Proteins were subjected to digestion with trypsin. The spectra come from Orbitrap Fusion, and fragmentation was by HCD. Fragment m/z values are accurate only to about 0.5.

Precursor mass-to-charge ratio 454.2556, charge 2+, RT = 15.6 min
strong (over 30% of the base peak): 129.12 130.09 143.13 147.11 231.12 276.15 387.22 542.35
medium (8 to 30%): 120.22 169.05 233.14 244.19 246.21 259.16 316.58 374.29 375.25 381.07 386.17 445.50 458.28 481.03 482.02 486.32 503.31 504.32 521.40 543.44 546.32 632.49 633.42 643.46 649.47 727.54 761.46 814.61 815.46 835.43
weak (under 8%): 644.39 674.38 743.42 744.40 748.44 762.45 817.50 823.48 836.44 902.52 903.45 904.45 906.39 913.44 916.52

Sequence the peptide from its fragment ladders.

The 2+ precursor at m/z 454.2556 corresponds to a neutral mass of 906.497 Da.

Start at 19.018 (water plus a proton) and follow the y series from the C-terminus:
y1 147.11: +128.09 = K/Q
y2 246.21: +99.10 = V
y3 374.29: +128.08 = K/Q
y4 521.40: +147.11 = F
y5 649.47: +128.07 = K/Q
From the final y ion to the whole peptide (MH+): 258.03 = possibly E + E

b ladder (N-terminus first), start = proton (1.007):
b2 259.16: +258.15 = possibly E + E
b3 387.22: +128.06 = K/Q
b 761.46: +374.24 = an open gap
The last b ion falls 128.03 short of MH+ minus water, which corresponds to K/Q

What the steps support is [258.15 Da](K/Q)F(K/Q)V(K/Q); they leave the rest open.

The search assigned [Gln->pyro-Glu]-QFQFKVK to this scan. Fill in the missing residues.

[Gln->pyro-Glu]-QF weighs 258.100, for the gap of 258.15.
Whole peptide: calculated 906.496 Da, measured 906.497.

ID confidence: 98%
Labelled peaks: [(129.12, "y1-H2O"), (231.12, "a2"), (387.22, "b3"), (147.11, "y1"), (521.40, "y4"), (120.22, "Imm-F"), (246.21, "y2"), (259.16, "b2"), (374.29, "y3"), (649.47, "y5"), (445.50, "p-H2O^2"), (761.46, "b6"), (762.45, "b6 M+1"), (744.40, "b6-NH3"), (743.42, "b6-H2O")]